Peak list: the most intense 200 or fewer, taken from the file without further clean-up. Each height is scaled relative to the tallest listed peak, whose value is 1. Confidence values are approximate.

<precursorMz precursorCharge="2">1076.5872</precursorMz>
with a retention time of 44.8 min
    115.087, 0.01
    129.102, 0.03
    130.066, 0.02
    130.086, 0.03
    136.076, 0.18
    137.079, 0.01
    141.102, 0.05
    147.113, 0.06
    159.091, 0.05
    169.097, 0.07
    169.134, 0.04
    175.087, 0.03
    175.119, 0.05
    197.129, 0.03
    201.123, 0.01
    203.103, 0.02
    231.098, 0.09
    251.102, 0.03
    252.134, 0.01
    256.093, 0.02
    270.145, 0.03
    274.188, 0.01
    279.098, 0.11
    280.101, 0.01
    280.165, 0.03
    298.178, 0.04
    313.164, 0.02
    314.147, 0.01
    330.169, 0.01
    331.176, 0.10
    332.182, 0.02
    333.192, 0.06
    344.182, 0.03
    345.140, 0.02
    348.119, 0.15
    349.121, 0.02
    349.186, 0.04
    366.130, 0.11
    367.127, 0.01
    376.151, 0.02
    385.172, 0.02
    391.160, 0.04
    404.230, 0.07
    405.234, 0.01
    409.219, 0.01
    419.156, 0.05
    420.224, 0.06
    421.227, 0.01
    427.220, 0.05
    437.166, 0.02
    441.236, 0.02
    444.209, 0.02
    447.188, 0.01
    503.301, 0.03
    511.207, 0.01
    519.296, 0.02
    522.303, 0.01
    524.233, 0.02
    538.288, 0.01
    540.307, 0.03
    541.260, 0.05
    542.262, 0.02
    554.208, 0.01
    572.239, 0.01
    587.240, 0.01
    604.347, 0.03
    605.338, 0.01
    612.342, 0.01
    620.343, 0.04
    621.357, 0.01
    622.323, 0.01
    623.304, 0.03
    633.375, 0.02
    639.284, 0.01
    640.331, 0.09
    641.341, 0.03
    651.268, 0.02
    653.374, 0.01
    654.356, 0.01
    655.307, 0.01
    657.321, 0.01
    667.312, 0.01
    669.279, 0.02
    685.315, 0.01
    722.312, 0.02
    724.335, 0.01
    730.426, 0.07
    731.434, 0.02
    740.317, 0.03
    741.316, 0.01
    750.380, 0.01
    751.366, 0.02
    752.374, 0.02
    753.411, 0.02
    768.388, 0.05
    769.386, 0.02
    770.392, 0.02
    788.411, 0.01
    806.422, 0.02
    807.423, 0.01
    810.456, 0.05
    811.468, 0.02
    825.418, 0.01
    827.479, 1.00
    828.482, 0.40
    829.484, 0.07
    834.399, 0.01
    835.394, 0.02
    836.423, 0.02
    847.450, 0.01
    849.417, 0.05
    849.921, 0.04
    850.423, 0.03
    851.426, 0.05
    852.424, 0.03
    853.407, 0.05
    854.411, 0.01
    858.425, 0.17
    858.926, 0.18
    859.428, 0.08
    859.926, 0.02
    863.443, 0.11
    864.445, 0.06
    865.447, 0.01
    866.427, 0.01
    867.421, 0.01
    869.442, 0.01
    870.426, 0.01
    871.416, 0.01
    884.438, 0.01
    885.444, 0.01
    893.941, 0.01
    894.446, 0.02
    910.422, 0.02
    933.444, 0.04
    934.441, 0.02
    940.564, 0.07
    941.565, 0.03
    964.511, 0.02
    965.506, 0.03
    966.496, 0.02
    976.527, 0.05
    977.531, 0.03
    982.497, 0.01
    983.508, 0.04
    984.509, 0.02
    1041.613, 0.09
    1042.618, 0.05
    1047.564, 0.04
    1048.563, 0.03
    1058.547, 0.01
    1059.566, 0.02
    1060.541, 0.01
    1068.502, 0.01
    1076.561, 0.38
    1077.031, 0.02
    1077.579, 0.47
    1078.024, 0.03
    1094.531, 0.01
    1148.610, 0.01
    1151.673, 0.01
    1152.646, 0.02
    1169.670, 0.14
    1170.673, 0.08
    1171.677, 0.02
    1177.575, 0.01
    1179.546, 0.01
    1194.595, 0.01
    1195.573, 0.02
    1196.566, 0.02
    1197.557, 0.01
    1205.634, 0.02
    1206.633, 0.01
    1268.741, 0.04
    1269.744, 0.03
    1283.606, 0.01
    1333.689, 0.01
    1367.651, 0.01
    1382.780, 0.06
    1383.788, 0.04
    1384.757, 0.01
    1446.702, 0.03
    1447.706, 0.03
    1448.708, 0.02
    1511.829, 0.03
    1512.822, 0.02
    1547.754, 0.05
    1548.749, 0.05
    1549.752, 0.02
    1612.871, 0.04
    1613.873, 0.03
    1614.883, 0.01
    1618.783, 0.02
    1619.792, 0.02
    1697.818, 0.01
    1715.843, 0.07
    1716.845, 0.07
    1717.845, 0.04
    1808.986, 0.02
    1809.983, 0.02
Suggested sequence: TELPVTENVQTIPPPYVVR (almost certain)
Mods: none | Share of listed intensity explained: 41% | Bonds covered: 15 of 18 | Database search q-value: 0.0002 | Protein match: BRISC and BRCA1-A complex member 1 (BABAM1, Q9NWV8) | Taxon: Homo sapiens | Measured neutral mass: 2151.160 Da | Order not fixed by the main ion series: T1-E2, P15-V17
Peak annotations:
  136.08 imm Y
  137.08 imm Y isotope
  169.13 internal PV-CO
  175.12 y1
  197.13 internal PV
  201.12 internal VT
  203.10 a2
  231.10 b2
  274.19 y2
  280.17 internal PVT-H2O
  298.18 internal PVT
  330.17 internal VTE
  344.18 b3
  345.14 internal TEN
  427.22 internal PVTE
  441.24 b4
  444.21 internal VTEN
  519.30 y4-NH3
  540.31 b5
  541.26 internal PVTEN
  542.26 internal PVTEN isotope
  633.38 y5
  640.33 internal PVTENV
  730.43 y6
  731.43 y6 isotope
  770.39 b7
  810.46 y7-NH3
  827.48 y7
  828.48 y7 isotope
  829.48 y7 2nd isotope
  866.43 b8-H2O
  884.44 b8
  885.44 b8 isotope
  940.56 y8
  941.57 y8 isotope
  983.51 b9
  984.51 b9 isotope
  1041.61 y9
  1042.62 y9 isotope
  1094.53 b10-NH3
  1152.65 y10-NH3
  1169.67 y10
  1170.67 y10 isotope
  1171.68 y10 2nd isotope
  1194.60 b11-H2O
  1268.74 y11
  1269.74 y11 isotope
  1382.78 y12
  1383.79 y12 isotope
  1511.83 y13
  1512.82 y13 isotope
  1612.87 y14
  1613.87 y14 isotope
  1614.88 y14 2nd isotope
  1808.99 y16
  1809.98 y16 isotope

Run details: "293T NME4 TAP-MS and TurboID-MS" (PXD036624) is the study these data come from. Sample organism: Homo sapiens. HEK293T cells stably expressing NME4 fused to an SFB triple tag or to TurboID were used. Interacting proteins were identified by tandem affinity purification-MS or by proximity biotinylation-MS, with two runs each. Experimental condition: strain: HEK293T; material: cells; treatment: bait: NME4. Cleaved with trypsin. Mass spectrometer Q Exactive HF, fragmentation HCD.